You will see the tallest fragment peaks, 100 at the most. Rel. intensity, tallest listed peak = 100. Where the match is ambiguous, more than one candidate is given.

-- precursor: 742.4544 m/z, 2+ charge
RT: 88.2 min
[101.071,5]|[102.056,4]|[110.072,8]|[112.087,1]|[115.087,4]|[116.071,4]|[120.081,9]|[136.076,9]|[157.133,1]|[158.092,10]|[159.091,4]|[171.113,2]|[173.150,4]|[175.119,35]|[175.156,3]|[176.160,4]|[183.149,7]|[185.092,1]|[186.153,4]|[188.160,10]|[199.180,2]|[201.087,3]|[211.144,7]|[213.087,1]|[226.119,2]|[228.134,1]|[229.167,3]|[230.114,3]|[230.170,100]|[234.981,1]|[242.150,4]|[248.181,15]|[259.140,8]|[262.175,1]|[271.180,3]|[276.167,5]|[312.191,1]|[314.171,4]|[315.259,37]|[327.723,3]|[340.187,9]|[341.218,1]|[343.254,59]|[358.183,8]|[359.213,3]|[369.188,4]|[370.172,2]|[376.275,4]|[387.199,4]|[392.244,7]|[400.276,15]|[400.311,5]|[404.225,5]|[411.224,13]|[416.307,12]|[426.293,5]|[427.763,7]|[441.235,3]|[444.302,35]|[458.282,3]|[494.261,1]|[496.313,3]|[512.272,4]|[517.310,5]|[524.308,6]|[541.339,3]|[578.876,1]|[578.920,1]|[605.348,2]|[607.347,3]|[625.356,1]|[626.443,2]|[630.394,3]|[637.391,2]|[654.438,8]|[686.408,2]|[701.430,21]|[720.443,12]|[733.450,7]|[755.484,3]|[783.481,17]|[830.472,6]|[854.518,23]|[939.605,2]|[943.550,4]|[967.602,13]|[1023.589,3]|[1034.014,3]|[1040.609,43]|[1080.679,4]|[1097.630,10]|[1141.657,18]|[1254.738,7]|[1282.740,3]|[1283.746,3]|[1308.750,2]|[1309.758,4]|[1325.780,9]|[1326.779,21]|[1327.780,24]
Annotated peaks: 175.119 = y1+ +R, 276.167 = y2+ +T, 404.225 = y3+ +Q, 517.310 = y4+ +L, 630.394 = y5+ +L, 701.430 = y6+ +A, 830.472 = y7+ +E, 943.550 = y8+ +L, 1040.609 = y9+ +P, 1141.657 = y10+ +T, 343.254 = b1+ +(tmt)-L, 444.302 = b2+ +T, 654.438 = b4+ +PL, 783.481 = b5+ +E, 854.518 = b6+ +A, 967.602 = b7+ +L, 1080.679 = b8+ +L, 158.092 = y1-NH3+, 259.140 = y2-NH3+, 387.199 = y3-NH3+, 1023.589 = y9-NH3+, 426.293 = b2-H2O+, 315.259 = a1+, 416.307 = a2+, 626.443 = a4+, 755.484 = a5+, 939.605 = a7+, 733.450 = prec-H2O++, 183.149 = internal-PL-CO, 201.087 = internal-EA, 211.144 = internal-PL, 230.114 = internal-QT, 242.150 = internal-LQ, 312.191 = internal-TPL, 314.171 = internal-LEA, 340.187 = internal-PLE, 411.224 = internal-PLEA, 441.235 = internal-TPLE, 524.308 = internal-PLEAL, 637.391 = internal-PLEALL, 101.071 = immonium Q, 102.056 = immonium E, 112.087 = immonium R-NH3, 230.170 = tag ion
Shortlist: {"(tmt)-LTPLEALLQTR": "secure, 99%"}
Mods: a TMT 6/10/11-plex tag on the N-terminus | Formula: C64[13C]4H119N16[15N]O19 | Calculated mass: 1482.8973 Da | Error: -2.0 ppm | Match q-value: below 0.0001 | Source protein: Dual E2 ubiquitin-conjugating enzyme/E3 ubiquitin-protein ligase BIRC6 (Birc6, O88738) | Position in protein: 1490-1500 | Taxon: Mus musculus | Residues the ladder does not order: none

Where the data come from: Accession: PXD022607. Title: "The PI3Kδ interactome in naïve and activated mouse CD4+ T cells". This sample is of Mus musculus origin. The sample: material: CD4+ T cell blasts; extract: streptavidin affinity purification; mixed: p110δ-AviTag vs control pull-down, unstimulated vs TCR-stimulated. The digestion used trypsin. Instrument used: Q Exactive Plus. Fragmentation used: HCD.